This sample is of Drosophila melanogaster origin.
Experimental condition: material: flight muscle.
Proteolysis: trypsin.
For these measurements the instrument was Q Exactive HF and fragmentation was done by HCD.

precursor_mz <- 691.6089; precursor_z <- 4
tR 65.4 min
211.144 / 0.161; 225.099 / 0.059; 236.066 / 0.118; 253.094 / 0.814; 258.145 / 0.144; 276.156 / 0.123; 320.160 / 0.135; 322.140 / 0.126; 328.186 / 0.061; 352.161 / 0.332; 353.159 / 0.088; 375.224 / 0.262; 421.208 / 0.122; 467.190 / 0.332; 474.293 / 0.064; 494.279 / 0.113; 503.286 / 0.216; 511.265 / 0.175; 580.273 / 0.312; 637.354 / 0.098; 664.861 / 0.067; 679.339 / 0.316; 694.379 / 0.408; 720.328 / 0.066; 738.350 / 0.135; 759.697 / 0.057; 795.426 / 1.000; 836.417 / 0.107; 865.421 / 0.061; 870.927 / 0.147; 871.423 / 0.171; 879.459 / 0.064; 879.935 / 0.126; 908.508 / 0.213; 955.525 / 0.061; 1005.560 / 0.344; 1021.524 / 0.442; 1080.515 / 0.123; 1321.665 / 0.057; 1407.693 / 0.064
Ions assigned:
276.156 y2 +EK
375.224 y3 +V
474.293 y4 +V
637.354 y5 +Y
694.379 y6 +G
795.426 y7 +T
908.508 y8 +I
1005.560 y9 +P
503.286 y9(2+)
1321.665 y13
253.094 b2 +DH
352.161 b3 +V
467.190 b4 +D
580.273 b5 +L
679.339 b6 +V
865.421 b7 +W
1021.524 b8 +R
511.265 b8(2+)
664.861 b11(2+) +PPI
836.417 b15(2+)
879.935 b16(2+) +S
258.145 y2-18
494.279 y9-18(2+)
870.927 b16-18(2+)
871.423 b16-17(2+)
225.099 a2
211.144 int. PI
320.160 int. GYV
322.140 int. TGY
328.186 int. VDL
421.208 int. TGYV
Top hit: DHVDLVWRPPINDGGSPITGYVVEK, probability 0.99
Formula: C125H191N33O38
Theoretical neutral mass: 2762.4028 Da
Error: +1.3 ppm
Intensity explained: 90%
Bond coverage: 18 of 24
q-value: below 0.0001
Source protein: Bent, isoform F (bt, D1YSG0)
Protein positions: 4299-4323
Protein's organism: Drosophila melanogaster